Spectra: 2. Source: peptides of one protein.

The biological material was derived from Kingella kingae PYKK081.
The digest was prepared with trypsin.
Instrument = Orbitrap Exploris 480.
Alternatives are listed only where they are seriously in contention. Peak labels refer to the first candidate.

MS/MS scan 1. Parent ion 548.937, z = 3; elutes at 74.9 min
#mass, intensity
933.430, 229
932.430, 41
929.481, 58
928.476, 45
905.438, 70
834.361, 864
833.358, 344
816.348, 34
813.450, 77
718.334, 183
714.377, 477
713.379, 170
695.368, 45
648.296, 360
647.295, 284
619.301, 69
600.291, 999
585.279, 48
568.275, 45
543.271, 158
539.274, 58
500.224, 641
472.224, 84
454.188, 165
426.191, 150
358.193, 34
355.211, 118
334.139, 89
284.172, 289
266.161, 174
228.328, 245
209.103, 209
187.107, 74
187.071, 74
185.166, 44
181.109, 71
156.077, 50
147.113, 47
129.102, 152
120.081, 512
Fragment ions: [(147.113, "y1"), (284.172, "y2"), (355.211, "y3"), (543.271, "y5"), (600.291, "y6"), (713.379, "y7"), (209.103, "b2"), (500.224, "b5"), (647.295, "b6"), (718.334, "b7"), (833.358, "b8"), (932.430, "b9"), (129.102, "y1-H2O"), (266.161, "y2-H2O"), (181.109, "a2"), (619.301, "a6"), (187.071, "internal-AD"), (334.139, "internal-FAD"), (120.081, "imm. F")]
Best hit: HASGFFADVLGGMAHK (prob. 0.99)

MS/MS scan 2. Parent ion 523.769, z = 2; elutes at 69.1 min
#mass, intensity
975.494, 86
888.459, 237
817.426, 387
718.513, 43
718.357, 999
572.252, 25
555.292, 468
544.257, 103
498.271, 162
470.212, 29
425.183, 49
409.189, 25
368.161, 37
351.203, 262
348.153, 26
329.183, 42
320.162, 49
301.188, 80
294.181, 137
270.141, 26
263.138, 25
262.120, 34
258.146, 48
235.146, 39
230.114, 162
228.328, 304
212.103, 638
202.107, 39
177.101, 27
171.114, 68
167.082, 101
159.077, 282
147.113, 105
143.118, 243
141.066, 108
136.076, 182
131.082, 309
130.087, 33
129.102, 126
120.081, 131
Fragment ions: [(147.113, "y1"), (294.181, "y2"), (351.203, "y3"), (498.271, "y4"), (555.292, "y5"), (718.357, "y6"), (817.426, "y7"), (888.459, "y8"), (975.494, "y9"), (159.077, "b2"), (230.114, "b3"), (329.183, "b4"), (129.102, "y1-H2O"), (130.087, "y1-NH3"), (141.066, "b2-H2O"), (212.103, "b3-H2O"), (131.082, "a2"), (301.188, "a4"), (143.118, "internal-AV-CO"), (171.114, "internal-AV"), (235.146, "internal-VY-CO"), (258.146, "internal-SAV"), (262.120, "internal-GFG"), (263.138, "internal-VY"), (320.162, "internal-VYG"), (368.161, "internal-YGF"), (409.189, "internal-GFGF"), (425.183, "internal-YGFG"), (120.081, "imm. F"), (136.076, "imm. Y")]
Best hit: ASAVYGFGFK (prob. 0.99)

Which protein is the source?
Porin (porB_2, A0AAX2J0L4).

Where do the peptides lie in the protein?
HASGFFADVLGGMAHK (184-199), ASAVYGFGFK (263-272).

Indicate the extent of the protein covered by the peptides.
Residues covered: 26; residues in the protein: 332; coverage: 8%.